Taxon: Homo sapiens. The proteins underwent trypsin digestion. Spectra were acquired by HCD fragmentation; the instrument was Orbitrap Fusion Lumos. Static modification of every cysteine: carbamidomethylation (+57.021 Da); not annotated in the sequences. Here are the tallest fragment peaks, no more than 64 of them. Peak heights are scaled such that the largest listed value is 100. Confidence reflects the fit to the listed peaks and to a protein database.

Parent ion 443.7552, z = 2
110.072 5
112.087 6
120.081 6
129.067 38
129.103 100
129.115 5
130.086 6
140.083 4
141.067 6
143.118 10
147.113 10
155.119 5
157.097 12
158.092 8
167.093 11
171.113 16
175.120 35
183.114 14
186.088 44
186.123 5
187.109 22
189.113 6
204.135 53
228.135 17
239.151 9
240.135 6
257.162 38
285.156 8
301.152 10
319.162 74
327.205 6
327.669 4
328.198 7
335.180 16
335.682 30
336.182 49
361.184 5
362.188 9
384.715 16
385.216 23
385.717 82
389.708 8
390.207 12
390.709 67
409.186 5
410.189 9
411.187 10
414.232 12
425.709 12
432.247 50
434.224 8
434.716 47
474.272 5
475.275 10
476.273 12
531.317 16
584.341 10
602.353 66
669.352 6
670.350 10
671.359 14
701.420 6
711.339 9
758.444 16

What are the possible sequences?
GAGVAVLN[+0.9840]GK (99%)

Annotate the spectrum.
m/z 129.067: b2+
m/z 129.103: y1-H2O+
m/z 130.086: y1-NH3+
m/z 147.113: y1+
m/z 158.092: a3+
m/z 186.088: b3+
m/z 186.123: y2-H2O+
m/z 187.109: y2-NH3+
m/z 204.135: y2+
m/z 228.135: int AGV
m/z 257.162: a4+
m/z 285.156: b4+
m/z 301.152: y3-H2O+
m/z 319.162: y3+
m/z 327.205: int GVAV
m/z 432.247: y4+
m/z 531.317: y5+
m/z 602.353: y6+
m/z 701.420: y7+
m/z 758.444: y8+

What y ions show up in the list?
y1, y2, y3, y4, y5, y6, y7 and y8.

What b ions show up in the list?
b2, b3 and b4.

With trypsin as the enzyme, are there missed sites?
No missed cleavages.

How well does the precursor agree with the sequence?
theoretical_mz=443.7533; error=+4.4 ppm.